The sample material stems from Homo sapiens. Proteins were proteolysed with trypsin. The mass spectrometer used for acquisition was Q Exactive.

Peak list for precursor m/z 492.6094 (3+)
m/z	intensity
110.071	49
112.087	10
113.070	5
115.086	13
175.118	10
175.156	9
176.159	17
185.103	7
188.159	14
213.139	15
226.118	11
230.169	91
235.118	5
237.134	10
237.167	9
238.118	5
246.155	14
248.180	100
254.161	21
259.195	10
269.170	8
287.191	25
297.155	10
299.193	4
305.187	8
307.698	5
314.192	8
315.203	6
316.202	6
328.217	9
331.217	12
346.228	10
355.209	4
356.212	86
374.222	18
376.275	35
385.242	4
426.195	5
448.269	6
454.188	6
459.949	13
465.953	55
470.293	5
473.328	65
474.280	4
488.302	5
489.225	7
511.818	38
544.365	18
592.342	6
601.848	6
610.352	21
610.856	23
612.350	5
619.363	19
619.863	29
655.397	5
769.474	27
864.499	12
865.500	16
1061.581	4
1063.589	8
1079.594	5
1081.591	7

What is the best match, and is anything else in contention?
1. [TMT6plex]-GS[Phospho]PRPQAPK[TMT6plex]: 99%

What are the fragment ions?
y1 = 376.275, y2 = 473.328, y2(2+) = 237.167, y3 = 544.365, y5 = 769.474, y5(2+) = 385.242, y7(2+) = 511.818, b1 = 287.191, b2 = 454.188, y4-NH3 = 655.397, b2-H3PO4 = 356.212, b4-H3PO4(2+) = 305.187, a1 = 259.195, a2 = 426.195, prec-H3PO4(3+) = 459.949, internal PQA = 297.155, imm(R-NH3) = 112.087, tag ion = 230.169

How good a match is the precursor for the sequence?
The theoretical value, m/z 492.6094, yields a relative error of 0.0 ppm.

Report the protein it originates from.
Nucleolar and coiled-body phosphoprotein 1 (NOLC1, Q14978), residues 537 to 545.

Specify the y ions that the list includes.
y1, y2, y3, y5 and y7.